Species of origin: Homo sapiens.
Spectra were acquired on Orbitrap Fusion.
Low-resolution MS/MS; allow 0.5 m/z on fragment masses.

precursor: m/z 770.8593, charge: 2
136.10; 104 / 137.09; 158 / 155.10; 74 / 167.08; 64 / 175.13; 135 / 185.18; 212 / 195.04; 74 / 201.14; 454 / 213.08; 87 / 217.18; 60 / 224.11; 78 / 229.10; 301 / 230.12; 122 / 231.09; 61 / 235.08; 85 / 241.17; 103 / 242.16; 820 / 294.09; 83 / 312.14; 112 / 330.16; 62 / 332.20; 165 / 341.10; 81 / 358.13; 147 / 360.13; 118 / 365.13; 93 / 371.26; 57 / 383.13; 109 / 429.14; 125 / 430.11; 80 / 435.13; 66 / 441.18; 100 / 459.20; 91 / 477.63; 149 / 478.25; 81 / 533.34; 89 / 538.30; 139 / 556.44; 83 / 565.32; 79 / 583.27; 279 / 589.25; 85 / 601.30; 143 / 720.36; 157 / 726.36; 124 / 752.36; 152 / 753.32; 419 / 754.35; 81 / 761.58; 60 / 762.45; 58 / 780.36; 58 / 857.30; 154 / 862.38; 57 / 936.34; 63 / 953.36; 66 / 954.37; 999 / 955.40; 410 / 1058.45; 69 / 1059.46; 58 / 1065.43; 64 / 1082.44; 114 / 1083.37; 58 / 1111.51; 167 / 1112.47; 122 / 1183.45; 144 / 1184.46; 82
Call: DLETQPHMQEFR[+10.0083], almost certain
Modified residues: a heavy SILAC label on R12; Elemental formula: C59[13C]6H99N15[15N]4O22S; Theoretical neutral mass: 1539.7015 Da; Intensity explained: 45%; Bond coverage: 9 of 11; Species: Homo sapiens; Precursor neutral mass: 1539.704 Da; Residues whose order the peaks leave open: D1-L2, Q9-E10
Fragment annotation:
136.10; 104 none / 137.09; 158 none / 155.10; 74 none / 167.08; 64 y1-H2O / 175.13; 135 none / 185.18; 212 y1 / 195.04; 74 none / 201.14; 454 a2 / 213.08; 87 none / 217.18; 60 none / 224.11; 78 none / 229.10; 301 b2 / 230.12; 122 none / 231.09; 61 none / 235.08; 85 none / 241.17; 103 none / 242.16; 820 none / 294.09; 83 none / 312.14; 112 none / 330.16; 62 a3 / 332.20; 165 y2 / 341.10; 81 none / 358.13; 147 b3 / 360.13; 118 none / 365.13; 93 none / 371.26; 57 none / 383.13; 109 none / 429.14; 125 y6++ / 430.11; 80 none / 435.13; 66 none / 441.18; 100 b4-H2O / 459.20; 91 b4 / 477.63; 149 y7++ / 478.25; 81 none / 533.34; 89 none / 538.30; 139 none / 556.44; 83 none / 565.32; 79 none / 583.27; 279 none / 589.25; 85 y4 / 601.30; 143 none / 720.36; 157 y5 / 726.36; 124 none / 752.36; 152 none / 753.32; 419 none / 754.35; 81 none / 761.58; 60 none / 762.45; 58 none / 780.36; 58 none / 857.30; 154 y6 / 862.38; 57 none / 936.34; 63 y7-H2O / 953.36; 66 none / 954.37; 999 y7 / 955.40; 410 y7 isotope / 1058.45; 69 none / 1059.46; 58 none / 1065.43; 64 y8-NH3 / 1082.44; 114 y8 / 1083.37; 58 y8 isotope / 1111.51; 167 none / 1112.47; 122 none / 1183.45; 144 y9 / 1184.46; 82 y9 isotope